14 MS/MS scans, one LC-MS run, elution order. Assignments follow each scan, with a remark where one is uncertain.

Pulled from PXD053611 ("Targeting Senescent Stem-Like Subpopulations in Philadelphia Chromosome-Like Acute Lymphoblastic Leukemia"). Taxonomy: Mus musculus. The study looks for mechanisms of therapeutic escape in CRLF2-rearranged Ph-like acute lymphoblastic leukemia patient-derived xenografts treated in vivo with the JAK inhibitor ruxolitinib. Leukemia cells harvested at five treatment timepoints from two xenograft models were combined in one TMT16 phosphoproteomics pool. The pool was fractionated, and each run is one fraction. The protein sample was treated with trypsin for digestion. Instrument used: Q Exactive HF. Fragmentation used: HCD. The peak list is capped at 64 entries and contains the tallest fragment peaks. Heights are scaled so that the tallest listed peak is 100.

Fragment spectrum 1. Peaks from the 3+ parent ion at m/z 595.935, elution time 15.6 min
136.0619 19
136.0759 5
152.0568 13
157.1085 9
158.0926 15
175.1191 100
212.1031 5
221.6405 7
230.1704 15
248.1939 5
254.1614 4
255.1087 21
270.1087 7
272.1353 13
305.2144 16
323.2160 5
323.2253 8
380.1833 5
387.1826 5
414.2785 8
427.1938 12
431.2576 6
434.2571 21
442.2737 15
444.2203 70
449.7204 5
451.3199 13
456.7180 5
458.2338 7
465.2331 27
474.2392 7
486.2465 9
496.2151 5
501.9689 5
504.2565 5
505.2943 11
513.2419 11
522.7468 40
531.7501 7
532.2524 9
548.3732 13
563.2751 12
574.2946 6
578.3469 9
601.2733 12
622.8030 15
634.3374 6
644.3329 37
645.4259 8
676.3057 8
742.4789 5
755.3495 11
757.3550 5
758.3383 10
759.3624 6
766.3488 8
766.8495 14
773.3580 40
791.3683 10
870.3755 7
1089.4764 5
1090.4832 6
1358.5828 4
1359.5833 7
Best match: [+304.2071]-HSDDRPYS[+79.9663]PGDR (0.99)
Theoretical neutral mass: 1784.7804 Da
Fragment assignments:
m/z 136.0759: immonium Y
m/z 157.1085: y1-H2O
m/z 158.0926: y1-NH3
m/z 175.1191: y1
m/z 221.6405: b1^2
m/z 254.1614: int(RP)
m/z 270.1087: int(PGD)
m/z 272.1353: y2-H2O
m/z 305.2144: tag ion
m/z 380.1833: b4^2
m/z 387.1826: y7-H3PO4^2
m/z 414.2785: a1
m/z 427.1938: y4-NH3
m/z 442.2737: b1
m/z 444.2203: y4
m/z 449.7204: b5-NH3^2
m/z 458.2338: b5^2
m/z 465.2331: y8-H3PO4^2
m/z 513.2419: y5-H3PO4
m/z 522.7468: y9-H3PO4^2
m/z 532.2524: int(DRPY)
m/z 563.2751: parent-H3PO4^3
m/z 622.8030: b8-H3PO4^2
m/z 644.3329: b3
m/z 676.3057: y6-H3PO4
m/z 757.3550: b11-H3PO4^2
m/z 759.3624: b4
m/z 773.3580: y7-H3PO4

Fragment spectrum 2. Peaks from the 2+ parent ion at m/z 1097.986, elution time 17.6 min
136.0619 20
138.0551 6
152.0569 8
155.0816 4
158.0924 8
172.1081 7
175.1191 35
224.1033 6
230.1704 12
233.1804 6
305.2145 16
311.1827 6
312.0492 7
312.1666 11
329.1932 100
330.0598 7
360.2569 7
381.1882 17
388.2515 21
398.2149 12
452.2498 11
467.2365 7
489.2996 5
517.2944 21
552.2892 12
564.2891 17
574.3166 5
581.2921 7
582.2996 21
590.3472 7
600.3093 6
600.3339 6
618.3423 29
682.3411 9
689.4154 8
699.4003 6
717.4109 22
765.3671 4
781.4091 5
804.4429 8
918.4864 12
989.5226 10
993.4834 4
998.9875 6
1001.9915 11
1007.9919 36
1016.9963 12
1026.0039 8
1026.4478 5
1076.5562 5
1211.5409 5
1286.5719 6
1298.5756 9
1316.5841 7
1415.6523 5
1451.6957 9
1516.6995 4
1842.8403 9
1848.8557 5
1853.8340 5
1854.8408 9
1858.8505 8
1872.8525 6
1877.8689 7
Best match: [+304.2071]-M[+15.9949]ETVSNASSSSNPSS[+79.9663]PGR (0.75); or another sequence or form (0.25)
Fragment assignments:
m/z 158.0924: y1-NH3
m/z 175.1191: y1
m/z 305.2145: tag ion
m/z 311.1827: y3-H2O
m/z 312.1666: y3-NH3
m/z 329.1932: y3
m/z 398.2149: y4-H3PO4
m/z 452.2498: b1
m/z 517.2944: b2-CH4SO
m/z 581.2921: b2
m/z 582.2996: y6-H3PO4
m/z 618.3423: b3-CH4SO
m/z 682.3411: b3
m/z 717.4109: b4-CH4SO
m/z 781.4091: b4
m/z 804.4429: b5-CH4SO
m/z 918.4864: b6-CH4SO
m/z 989.5226: b7-CH4SO
m/z 1076.5562: b8-CH4SO
m/z 1316.5841: y14-H3PO4
m/z 1415.6523: y15-H3PO4
m/z 1451.6957: b12-CH4SO
m/z 1516.6995: y16-H3PO4

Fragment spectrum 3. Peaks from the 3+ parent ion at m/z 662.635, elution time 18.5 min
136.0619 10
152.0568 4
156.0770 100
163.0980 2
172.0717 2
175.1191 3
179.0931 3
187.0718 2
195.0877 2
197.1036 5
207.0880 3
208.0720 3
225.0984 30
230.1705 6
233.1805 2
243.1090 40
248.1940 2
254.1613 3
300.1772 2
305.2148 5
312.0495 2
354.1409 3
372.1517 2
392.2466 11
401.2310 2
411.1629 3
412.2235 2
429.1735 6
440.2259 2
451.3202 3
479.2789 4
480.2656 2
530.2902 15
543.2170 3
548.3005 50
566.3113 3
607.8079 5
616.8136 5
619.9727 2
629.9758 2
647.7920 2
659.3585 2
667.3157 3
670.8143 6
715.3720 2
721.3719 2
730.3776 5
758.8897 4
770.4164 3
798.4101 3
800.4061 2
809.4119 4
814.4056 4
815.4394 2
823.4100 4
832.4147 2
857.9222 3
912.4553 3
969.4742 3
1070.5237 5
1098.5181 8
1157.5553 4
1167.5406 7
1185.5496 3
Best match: [+304.2071]-SSS[+79.9663]PRGEASSLNGESH (0.85); or [+304.2071]-SSSPRGEASS[+79.9663]LNGESH (0.05)
Theoretical neutral mass: 1984.8812 Da
Fragment assignments (best match):
m/z 156.0770: y1
m/z 172.0717: int(NG)
m/z 187.0718: int(GE)
m/z 225.0984: y2-H2O
m/z 243.1090: y2
m/z 254.1613: int(PR)
m/z 305.2148: tag ion
m/z 354.1409: y3-H2O
m/z 372.1517: y3
m/z 392.2466: b1
m/z 401.2310: b5-H3PO4^2
m/z 411.1629: y4-H2O
m/z 429.1735: y4
m/z 440.2259: int(PRGE)
m/z 479.2789: b2
m/z 543.2170: y5
m/z 548.3005: b3-H3PO4
m/z 616.8136: b10-H3PO4^2
m/z 629.9758: parent-H3PO4^3
m/z 670.8143: y13^2
m/z 730.3776: b12-H3PO4^2
m/z 758.8897: b13-H3PO4^2
m/z 823.4100: b14-H3PO4^2

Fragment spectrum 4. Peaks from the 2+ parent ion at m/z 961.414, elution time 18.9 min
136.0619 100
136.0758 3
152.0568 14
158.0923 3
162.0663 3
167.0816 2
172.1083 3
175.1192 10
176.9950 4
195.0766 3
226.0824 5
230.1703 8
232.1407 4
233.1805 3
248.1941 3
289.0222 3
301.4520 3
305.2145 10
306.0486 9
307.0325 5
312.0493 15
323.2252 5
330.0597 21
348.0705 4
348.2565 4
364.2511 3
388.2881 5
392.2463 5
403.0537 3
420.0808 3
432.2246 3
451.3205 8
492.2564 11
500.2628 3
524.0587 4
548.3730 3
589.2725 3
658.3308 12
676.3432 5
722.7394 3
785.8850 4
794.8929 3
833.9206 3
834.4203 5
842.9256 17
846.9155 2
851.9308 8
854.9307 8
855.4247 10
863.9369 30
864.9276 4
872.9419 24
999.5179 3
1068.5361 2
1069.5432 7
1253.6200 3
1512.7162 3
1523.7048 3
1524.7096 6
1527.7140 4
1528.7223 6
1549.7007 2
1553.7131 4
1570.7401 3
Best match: [+304.2071]-SGSYSGRS[+79.9663]PS[+79.9663]PYGR (0.90)
Theoretical neutral mass: 1920.8093 Da
Fragment assignments:
m/z 136.0758: immonium Y
m/z 158.0923: y1-NH3
m/z 175.1192: y1
m/z 232.1407: y2
m/z 305.2145: tag ion
m/z 364.2511: a1
m/z 392.2463: b1
m/z 492.2564: y4
m/z 500.2628: b7^2
m/z 658.3308: y6-H3PO4
m/z 999.5179: b7
m/z 1068.5361: b8-H3PO4

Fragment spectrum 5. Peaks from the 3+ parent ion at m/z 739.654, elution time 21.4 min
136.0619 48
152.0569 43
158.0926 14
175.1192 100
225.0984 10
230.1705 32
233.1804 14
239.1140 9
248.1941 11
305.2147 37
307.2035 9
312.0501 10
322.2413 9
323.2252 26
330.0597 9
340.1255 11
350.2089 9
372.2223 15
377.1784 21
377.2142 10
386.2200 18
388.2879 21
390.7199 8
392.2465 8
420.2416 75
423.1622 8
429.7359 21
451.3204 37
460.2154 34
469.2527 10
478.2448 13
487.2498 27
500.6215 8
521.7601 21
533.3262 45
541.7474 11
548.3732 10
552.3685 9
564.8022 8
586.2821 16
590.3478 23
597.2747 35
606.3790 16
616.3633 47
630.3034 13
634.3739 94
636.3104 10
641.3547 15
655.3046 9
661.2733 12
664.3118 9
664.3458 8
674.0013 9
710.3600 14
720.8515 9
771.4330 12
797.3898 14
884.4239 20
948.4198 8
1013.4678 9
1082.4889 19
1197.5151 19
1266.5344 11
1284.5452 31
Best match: [+304.2071]-DLTHSDS[+79.9663]ESSLHM[+15.9949]SDR (0.80); or [+304.2071]-DLTHS[+79.9663]DSESSLHM[+15.9949]SDR (0.20)
Fragment assignments (best match):
m/z 158.0926: y1-NH3
m/z 175.1192: y1
m/z 225.0984: int(HS)
m/z 239.1140: int(TH)
m/z 305.2147: tag ion
m/z 340.1255: int(HSD)
m/z 377.1784: y3
m/z 377.2142: b4-H2O^2
m/z 386.2200: b4^2
m/z 392.2465: a1
m/z 420.2416: b1
m/z 429.7359: b5^2
m/z 460.2154: y4-CH4SO
m/z 478.2448: b6-H2O^2
m/z 487.2498: b6^2
m/z 521.7601: b7-H3PO4^2
m/z 533.3262: b2
m/z 586.2821: b8-H3PO4^2
m/z 597.2747: y5-CH4SO
m/z 606.3790: a3
m/z 616.3633: b3-H2O
m/z 634.3739: b3
m/z 661.2733: y5
m/z 710.3600: y6-CH4SO
m/z 771.4330: b4
m/z 797.3898: y7-CH4SO
m/z 884.4239: y8-CH4SO
m/z 948.4198: y8
m/z 1013.4678: y9-CH4SO

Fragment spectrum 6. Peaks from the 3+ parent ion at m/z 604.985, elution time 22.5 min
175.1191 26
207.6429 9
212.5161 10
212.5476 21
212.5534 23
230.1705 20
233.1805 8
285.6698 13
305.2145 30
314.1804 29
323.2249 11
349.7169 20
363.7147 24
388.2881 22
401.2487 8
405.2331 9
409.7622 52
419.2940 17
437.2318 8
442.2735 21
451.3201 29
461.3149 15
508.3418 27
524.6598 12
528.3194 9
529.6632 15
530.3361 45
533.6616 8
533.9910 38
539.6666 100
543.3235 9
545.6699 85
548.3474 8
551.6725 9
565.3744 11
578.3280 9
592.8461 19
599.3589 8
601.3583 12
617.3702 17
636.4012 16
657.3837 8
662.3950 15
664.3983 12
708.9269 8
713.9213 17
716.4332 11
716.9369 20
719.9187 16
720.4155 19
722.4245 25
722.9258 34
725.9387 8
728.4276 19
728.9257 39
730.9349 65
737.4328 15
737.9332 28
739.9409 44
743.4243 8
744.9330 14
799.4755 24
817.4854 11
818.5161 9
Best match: [+304.2071]-RSS[+79.9663]LS[+79.9663]PGRGK[+304.2071] (0.80); or [+304.2071]-RS[+79.9663]SLS[+79.9663]PGRGK[+304.2071] (0.15)
Fragment assignments (best match):
m/z 305.2145: tag ion
m/z 401.2487: y5-NH3^2
m/z 409.7622: y5^2
m/z 451.3201: y1
m/z 461.3149: b1
m/z 508.3418: y2
m/z 530.3361: b2-H2O
m/z 548.3474: b2
m/z 617.3702: b3-H3PO4
m/z 818.5161: y5

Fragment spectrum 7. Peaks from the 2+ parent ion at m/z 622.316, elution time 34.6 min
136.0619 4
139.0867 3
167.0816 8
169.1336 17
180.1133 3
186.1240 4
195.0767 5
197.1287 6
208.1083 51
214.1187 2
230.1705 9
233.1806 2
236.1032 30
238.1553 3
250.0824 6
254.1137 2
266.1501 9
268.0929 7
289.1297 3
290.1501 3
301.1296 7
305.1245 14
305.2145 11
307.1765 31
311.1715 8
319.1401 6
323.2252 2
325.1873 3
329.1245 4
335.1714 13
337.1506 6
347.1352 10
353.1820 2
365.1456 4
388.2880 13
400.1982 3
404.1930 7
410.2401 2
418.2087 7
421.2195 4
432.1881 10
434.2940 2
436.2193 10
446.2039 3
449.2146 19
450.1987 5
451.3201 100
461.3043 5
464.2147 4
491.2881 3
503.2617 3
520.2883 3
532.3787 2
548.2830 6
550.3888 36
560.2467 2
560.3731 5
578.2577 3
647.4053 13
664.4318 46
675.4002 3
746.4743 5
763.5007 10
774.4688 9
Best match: [+42.0106]-SSS[+79.9663]PVNVK[+304.2071] (0.80); or [+42.0106]-SS[+79.9663]SPVNVK[+304.2071] (0.15)
Fragment assignments (best match):
m/z 305.2145: tag ion
m/z 311.1715: int(PVN)
m/z 410.2401: int(PVNV)
m/z 434.2940: y1-NH3
m/z 451.3201: y1
m/z 532.3787: y2-H2O
m/z 550.3888: y2
m/z 647.4053: y3-NH3
m/z 664.4318: y3
m/z 746.4743: y4-NH3
m/z 763.5007: y4

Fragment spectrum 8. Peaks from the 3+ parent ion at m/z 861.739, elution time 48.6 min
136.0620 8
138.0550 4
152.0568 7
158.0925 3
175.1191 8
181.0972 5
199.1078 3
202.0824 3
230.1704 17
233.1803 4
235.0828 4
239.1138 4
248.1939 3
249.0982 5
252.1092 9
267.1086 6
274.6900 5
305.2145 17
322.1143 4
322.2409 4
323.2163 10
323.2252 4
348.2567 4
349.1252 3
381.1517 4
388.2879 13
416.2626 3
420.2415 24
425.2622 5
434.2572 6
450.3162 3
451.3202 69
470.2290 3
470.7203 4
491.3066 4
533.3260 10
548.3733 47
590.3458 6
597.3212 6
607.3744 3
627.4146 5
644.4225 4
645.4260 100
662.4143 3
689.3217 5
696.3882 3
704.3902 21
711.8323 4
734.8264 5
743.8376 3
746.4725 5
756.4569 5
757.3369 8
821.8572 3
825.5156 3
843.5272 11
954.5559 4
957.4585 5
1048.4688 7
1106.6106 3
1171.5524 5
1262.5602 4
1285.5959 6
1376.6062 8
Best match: [+304.2071]-DLGNC[+57.0215]S[+79.9663]DVDNHEPTPPK[+304.2071] (0.99)
Theoretical neutral mass: 2582.1969 Da
Fragment assignments:
m/z 181.0972: int(PT-H2O)
m/z 199.1078: int(PT)
m/z 239.1138: int(HE-CO)
m/z 249.0982: int(HE-H2O)
m/z 252.1092: int(NH)
m/z 267.1086: int(HE)
m/z 274.6900: y2^2
m/z 305.2145: tag ion
m/z 323.2163: y3^2
m/z 381.1517: int(NHE)
m/z 420.2415: b1
m/z 451.3202: y1
m/z 533.3260: b2
m/z 548.3733: y2
m/z 590.3458: b3
m/z 627.4146: y3-H2O
m/z 645.4260: y3
m/z 704.3902: b4
m/z 746.4725: y4
m/z 757.3369: b11-H3PO4^2
m/z 821.8572: b12-H3PO4^2
m/z 825.5156: y5-H2O
m/z 843.5272: y5
m/z 954.5559: y6-H2O
m/z 1048.4688: b7-H3PO4
m/z 1262.5602: b9-H3PO4
m/z 1376.6062: b10-H3PO4

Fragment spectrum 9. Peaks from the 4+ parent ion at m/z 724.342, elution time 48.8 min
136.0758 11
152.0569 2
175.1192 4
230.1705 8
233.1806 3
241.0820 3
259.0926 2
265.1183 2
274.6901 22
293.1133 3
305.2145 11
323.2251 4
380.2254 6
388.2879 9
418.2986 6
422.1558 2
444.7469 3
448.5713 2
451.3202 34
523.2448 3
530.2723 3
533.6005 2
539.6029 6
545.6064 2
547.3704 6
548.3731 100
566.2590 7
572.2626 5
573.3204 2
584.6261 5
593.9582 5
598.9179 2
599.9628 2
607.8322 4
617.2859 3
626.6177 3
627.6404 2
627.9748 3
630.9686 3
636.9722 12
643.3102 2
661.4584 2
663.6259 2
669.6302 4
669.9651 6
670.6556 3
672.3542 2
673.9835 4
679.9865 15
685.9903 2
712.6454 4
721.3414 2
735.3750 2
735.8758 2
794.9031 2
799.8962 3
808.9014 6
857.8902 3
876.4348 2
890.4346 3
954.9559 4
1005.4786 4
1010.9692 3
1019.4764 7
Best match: [+304.2071]-GRTAS[+79.9663]ETRS[+79.9663]EGSEYEEIPK[+304.2071] (0.50); or [+304.2071]-GRT[+79.9663]ASETRS[+79.9663]EGSEYEEIPK[+304.2071] (0.15); or [+304.2071]-GRTAS[+79.9663]ETRSEGS[+79.9663]EYEEIPK[+304.2071] (0.10); or [+304.2071]-GRTAS[+79.9663]ET[+79.9663]RSEGSEYEEIPK[+304.2071] (0.05); or another sequence or form (0.20)
Fragment assignments (best match):
m/z 136.0758: immonium Y
m/z 241.0820: int(EE-H2O)
m/z 259.0926: int(EE)
m/z 265.1183: int(EY-CO)
m/z 274.6901: y2^2
m/z 293.1133: int(EY)
m/z 305.2145: tag ion
m/z 380.2254: b5-H3PO4^2
m/z 422.1558: int(EYE)
m/z 444.7469: b6-H3PO4^2
m/z 451.3202: y1
m/z 548.3731: y2
m/z 573.3204: b8-H3PO4^2
m/z 636.9722: y13^3
m/z 661.4584: y3
m/z 679.9865: y14^3
m/z 721.3414: b10-H3PO4^2
m/z 857.8902: b13-H3PO4^2
m/z 954.9559: y13^2
m/z 1010.9692: y14-NH3^2
m/z 1019.4764: y14^2

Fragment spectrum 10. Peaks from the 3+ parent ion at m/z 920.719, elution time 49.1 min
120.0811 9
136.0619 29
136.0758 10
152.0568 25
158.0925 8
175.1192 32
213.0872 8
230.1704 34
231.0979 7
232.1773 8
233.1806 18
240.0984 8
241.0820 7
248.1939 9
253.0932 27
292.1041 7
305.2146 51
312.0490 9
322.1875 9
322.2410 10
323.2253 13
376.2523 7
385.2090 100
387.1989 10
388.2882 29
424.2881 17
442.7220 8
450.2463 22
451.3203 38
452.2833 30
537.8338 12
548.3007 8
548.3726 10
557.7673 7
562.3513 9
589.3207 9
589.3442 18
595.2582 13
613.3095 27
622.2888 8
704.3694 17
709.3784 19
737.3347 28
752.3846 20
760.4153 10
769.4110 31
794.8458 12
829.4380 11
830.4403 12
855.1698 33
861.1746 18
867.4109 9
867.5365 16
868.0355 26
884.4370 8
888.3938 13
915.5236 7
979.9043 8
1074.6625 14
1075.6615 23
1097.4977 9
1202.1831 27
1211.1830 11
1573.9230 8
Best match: [+304.2071]-FHDS[+79.9663]EGDDTEETEDYRQFR (0.99)
Theoretical neutral mass: 2759.1309 Da
Fragment assignments:
m/z 120.0811: immonium F
m/z 136.0758: immonium Y
m/z 158.0925: y1-NH3
m/z 175.1192: y1
m/z 213.0872: int(TE-H2O)
m/z 231.0979: int(TE)
m/z 253.0932: int(HD)
m/z 305.2146: tag ion
m/z 322.1875: y2
m/z 385.2090: y5^2
m/z 387.1989: b4-H3PO4^2
m/z 424.2881: a1
m/z 442.7220: y6^2
m/z 450.2463: y3
m/z 452.2833: b1
m/z 557.7673: y8^2
m/z 589.3207: y4-NH3
m/z 589.3442: b2
m/z 595.2582: b8-H3PO4^2
m/z 622.2888: y9^2
m/z 704.3694: b3
m/z 737.3347: y11^2
m/z 752.3846: y5-NH3
m/z 769.4110: y5
m/z 794.8458: y12^2
m/z 867.4109: y6-NH3
m/z 884.4370: y6
m/z 979.9043: y16-H3PO4^2
m/z 1097.4977: y8-NH3

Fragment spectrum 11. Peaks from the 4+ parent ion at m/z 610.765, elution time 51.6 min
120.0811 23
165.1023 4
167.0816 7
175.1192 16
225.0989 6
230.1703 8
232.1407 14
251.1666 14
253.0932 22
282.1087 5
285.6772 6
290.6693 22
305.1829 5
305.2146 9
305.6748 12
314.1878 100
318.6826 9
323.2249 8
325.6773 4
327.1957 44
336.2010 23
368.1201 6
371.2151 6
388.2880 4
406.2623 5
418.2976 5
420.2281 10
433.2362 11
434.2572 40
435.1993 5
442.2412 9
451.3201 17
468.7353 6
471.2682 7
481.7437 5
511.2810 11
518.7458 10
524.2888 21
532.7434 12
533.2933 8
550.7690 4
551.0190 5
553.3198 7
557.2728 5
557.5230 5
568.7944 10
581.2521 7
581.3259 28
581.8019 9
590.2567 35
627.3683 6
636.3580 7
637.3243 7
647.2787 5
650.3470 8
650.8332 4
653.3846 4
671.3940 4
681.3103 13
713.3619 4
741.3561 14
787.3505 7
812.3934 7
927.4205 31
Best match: [+304.2071]-EFC[+57.0215]ADHDIS[+79.9663]PDTS[+79.9663]LRGR (0.95); or [+304.2071]-EFC[+57.0215]ADHDIS[+79.9663]PDT[+79.9663]SLRGR (0.05)
Theoretical neutral mass: 2439.0252 Da
Fragment assignments (best match):
m/z 120.0811: immonium F
m/z 175.1192: y1
m/z 225.0989: int(DH-CO)
m/z 232.1407: y2
m/z 251.1666: y4^2
m/z 253.0932: int(DH)
m/z 285.6772: y5-H3PO4^2
m/z 305.2146: tag ion
m/z 336.2010: y6-H3PO4^2
m/z 368.1201: int(DHD)
m/z 371.2151: y3-NH3
m/z 406.2623: a1
m/z 434.2572: b1
m/z 442.2412: y8-H3PO4^2
m/z 532.7434: b6^2
m/z 581.2521: b7-H2O^2
m/z 581.3259: b2
m/z 590.2567: b7^2
m/z 671.3940: y6-H3PO4
m/z 681.3103: b9-H3PO4^2
m/z 713.3619: a3
m/z 741.3561: b3
m/z 787.3505: b11-H3PO4^2
m/z 812.3934: b4
m/z 927.4205: b5

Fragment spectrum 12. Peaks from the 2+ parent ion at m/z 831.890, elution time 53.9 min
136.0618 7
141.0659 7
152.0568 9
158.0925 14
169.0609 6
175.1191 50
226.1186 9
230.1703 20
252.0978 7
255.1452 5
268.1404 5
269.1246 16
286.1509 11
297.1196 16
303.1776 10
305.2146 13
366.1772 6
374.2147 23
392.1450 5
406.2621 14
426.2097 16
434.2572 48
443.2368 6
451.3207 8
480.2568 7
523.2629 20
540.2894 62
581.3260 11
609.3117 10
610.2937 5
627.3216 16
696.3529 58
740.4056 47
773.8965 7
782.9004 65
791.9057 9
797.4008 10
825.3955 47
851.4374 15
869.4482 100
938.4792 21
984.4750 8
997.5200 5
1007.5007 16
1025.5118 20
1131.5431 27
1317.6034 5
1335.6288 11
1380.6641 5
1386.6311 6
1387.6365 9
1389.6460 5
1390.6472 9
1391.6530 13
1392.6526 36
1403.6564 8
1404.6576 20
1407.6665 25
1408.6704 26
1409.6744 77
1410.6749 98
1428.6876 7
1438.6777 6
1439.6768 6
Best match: [+304.2071]-EFDELSPS[+79.9663]AQR (0.99)
Theoretical neutral mass: 1661.7623 Da
Fragment assignments:
m/z 158.0925: y1-NH3
m/z 175.1191: y1
m/z 286.1509: y2-NH3
m/z 303.1776: y2
m/z 305.2146: tag ion
m/z 374.2147: y3
m/z 392.1450: int(FDE)
m/z 406.2621: a1
m/z 434.2572: b1
m/z 443.2368: y4-H3PO4
m/z 540.2894: y5-H3PO4
m/z 581.3260: b2
m/z 627.3216: y6-H3PO4
m/z 696.3529: b3
m/z 740.4056: y7-H3PO4
m/z 782.9004: parent-H3PO4^2
m/z 797.4008: a4
m/z 825.3955: b4
m/z 869.4482: y8-H3PO4
m/z 938.4792: b5
m/z 984.4750: y9-H3PO4
m/z 997.5200: a6
m/z 1007.5007: b6-H2O
m/z 1025.5118: b6
m/z 1131.5431: y10-H3PO4

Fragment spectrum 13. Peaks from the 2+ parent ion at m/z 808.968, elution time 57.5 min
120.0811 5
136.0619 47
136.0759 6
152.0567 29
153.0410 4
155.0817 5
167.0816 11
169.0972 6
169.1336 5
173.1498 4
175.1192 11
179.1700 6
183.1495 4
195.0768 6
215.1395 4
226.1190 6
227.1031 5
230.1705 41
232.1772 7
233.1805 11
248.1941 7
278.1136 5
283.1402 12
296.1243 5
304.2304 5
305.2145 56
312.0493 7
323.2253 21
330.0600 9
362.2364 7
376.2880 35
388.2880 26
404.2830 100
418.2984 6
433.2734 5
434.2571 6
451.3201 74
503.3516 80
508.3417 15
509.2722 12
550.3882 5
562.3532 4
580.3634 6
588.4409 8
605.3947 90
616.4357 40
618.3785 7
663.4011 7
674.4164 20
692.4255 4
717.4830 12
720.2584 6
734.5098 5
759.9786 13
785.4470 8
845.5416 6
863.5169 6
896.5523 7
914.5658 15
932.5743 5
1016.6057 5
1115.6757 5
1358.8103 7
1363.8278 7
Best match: [+304.2071]-VVITQS[+79.9663]PGK[+304.2071] (0.99)
Theoretical neutral mass: 1615.9196 Da
Fragment assignments:
m/z 155.0817: int(PG)
m/z 215.1395: int(IT)
m/z 305.2145: tag ion
m/z 376.2880: a1
m/z 404.2830: b1
m/z 451.3201: y1
m/z 503.3516: b2
m/z 508.3417: y2
m/z 588.4409: a3
m/z 605.3947: y3
m/z 616.4357: b3
m/z 674.4164: y4-H3PO4
m/z 717.4830: b4
m/z 759.9786: parent-H3PO4^2
m/z 845.5416: b5
m/z 914.5658: b6-H3PO4
m/z 1016.6057: y7-H3PO4
m/z 1115.6757: y8-H3PO4

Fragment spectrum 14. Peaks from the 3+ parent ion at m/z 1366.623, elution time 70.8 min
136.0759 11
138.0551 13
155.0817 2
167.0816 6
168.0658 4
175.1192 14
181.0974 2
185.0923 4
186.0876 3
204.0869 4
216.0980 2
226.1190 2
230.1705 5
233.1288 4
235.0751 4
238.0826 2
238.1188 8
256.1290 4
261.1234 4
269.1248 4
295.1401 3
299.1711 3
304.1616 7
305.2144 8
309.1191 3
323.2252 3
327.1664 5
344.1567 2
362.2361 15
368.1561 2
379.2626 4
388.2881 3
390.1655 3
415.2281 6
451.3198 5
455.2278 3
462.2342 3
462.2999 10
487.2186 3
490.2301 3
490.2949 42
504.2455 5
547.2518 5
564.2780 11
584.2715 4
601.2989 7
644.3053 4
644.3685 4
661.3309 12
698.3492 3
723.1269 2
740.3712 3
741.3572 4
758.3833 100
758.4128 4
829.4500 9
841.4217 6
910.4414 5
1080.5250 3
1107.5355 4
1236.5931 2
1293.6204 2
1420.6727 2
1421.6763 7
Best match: [+304.2071]-GQPGSAYDGTGQPSAAYLSM[+15.9949]SQGAVANANST[+79.9663]PPPYER (0.75); or [+304.2071]-GQPGSAYDGTGQPSAAYLSM[+15.9949]SQGAVANANS[+79.9663]TPPPYER (0.05); or another sequence or form (0.20)
Fragment assignments (best match):
m/z 136.0759: immonium Y
m/z 155.0817: int(PG)
m/z 167.0816: int(PS-H2O)
m/z 175.1192: y1
m/z 185.0923: int(PS)
m/z 186.0876: int(GQ)
m/z 216.0980: int(SQ)
m/z 226.1190: int(QP)
m/z 233.1288: int(PY-CO)
m/z 235.0751: int(SM[+15.9949])
m/z 238.1188: int(PSA-H2O)
m/z 256.1290: int(PSA)
m/z 261.1234: int(PY)
m/z 299.1711: int(GAVA)
m/z 304.1616: y2
m/z 305.2144: tag ion
m/z 327.1664: int(PSAA)
m/z 344.1567: int(GTGQ)
m/z 362.2361: b1
m/z 390.1655: int(PYE)
m/z 455.2278: int(PPPY)
m/z 462.2999: a2
m/z 487.2186: int(PPYE)
m/z 490.2301: int(PSAAY)
m/z 490.2949: b2
m/z 547.2518: y4-NH3
m/z 564.2780: y4
m/z 584.2715: int(PPPYE)
m/z 644.3053: y5-NH3
m/z 644.3685: b4
m/z 661.3309: y5
m/z 740.3712: y6-H2O
m/z 741.3572: y6-NH3
m/z 758.3833: y6
m/z 841.4217: y7-H3PO4
m/z 1080.5250: b8